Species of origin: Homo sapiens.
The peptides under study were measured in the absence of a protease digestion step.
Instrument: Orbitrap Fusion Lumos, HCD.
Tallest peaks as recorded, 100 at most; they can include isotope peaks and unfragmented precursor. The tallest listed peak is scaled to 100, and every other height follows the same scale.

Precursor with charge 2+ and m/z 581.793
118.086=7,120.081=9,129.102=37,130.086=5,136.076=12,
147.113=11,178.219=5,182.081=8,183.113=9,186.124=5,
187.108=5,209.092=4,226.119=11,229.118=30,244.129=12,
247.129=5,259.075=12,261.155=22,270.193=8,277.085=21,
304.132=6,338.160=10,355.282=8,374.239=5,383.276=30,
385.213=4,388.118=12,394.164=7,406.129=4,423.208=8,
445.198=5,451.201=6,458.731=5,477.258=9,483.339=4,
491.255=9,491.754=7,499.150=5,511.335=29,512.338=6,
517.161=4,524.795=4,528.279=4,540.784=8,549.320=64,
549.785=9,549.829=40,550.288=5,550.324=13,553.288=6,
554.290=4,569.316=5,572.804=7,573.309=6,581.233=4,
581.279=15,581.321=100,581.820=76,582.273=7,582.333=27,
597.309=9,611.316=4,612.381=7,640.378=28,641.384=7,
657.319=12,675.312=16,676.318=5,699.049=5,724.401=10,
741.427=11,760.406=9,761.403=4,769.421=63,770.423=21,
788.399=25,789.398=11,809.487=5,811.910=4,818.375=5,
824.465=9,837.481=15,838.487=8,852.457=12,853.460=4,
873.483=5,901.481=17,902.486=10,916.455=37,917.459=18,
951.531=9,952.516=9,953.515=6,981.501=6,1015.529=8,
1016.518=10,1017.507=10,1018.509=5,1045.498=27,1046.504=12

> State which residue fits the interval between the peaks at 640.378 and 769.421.
A residue mass of 129.043, that of glutamate (E), matches the observed gap of 129.043.

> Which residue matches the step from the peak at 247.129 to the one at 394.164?
Taking the difference yields 147.035, in agreement with methionine (M) with oxidation, residue mass 147.035.

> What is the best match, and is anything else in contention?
{"RLIQEEM[+15.9949]EV": "very high, 99%"}

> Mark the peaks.
b6 769.421
b7 916.455
b3 383.276
y2-H2O 229.118
b4 511.335
b5 640.378
b8 1045.498
b6 iso1 770.423
b7 iso1 917.459
b8 iso1 1046.504
b7-CH4SO 852.457
internal EEM[+15.9949]-H2O 388.118
a6 741.427
a8 1017.507
b2 270.193
a3 355.282
y3 394.164
b5 iso1 641.384
y1 118.086
a5 612.381
b4 iso1 512.338
b8-CH4SO 981.501
b7++ 458.731
y2 247.129
a8 iso1 1018.509
a4 483.339
internal EEM[+15.9949] 406.129
b6++ 385.213
b7-CH4SO iso1 853.460

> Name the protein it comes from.
Protein prenyltransferase alpha subunit repeat-containing protein 1 (PTAR1, Q7Z6K3), residues 175 to 183.